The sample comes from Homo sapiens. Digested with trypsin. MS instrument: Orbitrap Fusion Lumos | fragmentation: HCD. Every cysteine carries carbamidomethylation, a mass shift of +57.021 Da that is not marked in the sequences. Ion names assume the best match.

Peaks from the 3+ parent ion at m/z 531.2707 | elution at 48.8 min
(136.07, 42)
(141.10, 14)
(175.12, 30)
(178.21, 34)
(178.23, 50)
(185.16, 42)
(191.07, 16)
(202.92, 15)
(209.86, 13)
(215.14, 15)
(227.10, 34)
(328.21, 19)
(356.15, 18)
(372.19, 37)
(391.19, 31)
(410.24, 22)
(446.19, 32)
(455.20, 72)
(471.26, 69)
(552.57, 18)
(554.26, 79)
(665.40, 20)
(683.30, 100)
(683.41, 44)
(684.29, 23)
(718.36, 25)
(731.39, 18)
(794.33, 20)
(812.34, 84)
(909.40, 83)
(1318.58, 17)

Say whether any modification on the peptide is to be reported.
Yes, specifically a diglycine remnant of ubiquitin on K3.

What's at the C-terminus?
Arginine, written R.

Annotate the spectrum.
y1: 175.12
y3: 391.19
y4: 554.26
y5: 683.30
y6: 812.34
y7: 909.40
y7^2: 455.20
b5: 683.41
y6-18: 794.33
y7-18^2: 446.19
b5-18: 665.40
a2: 185.16
PE internal: 227.10
PEE internal: 356.15
K[GG]E internal: 372.19
VK[GG]E internal: 471.26
imm(Y): 136.07

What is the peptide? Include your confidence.
LVK[GG]EVPEEYSER
Reliability: 0.99

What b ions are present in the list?
b5.

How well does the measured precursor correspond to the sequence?
Computed m/z 531.2703, giving +0.8 ppm error.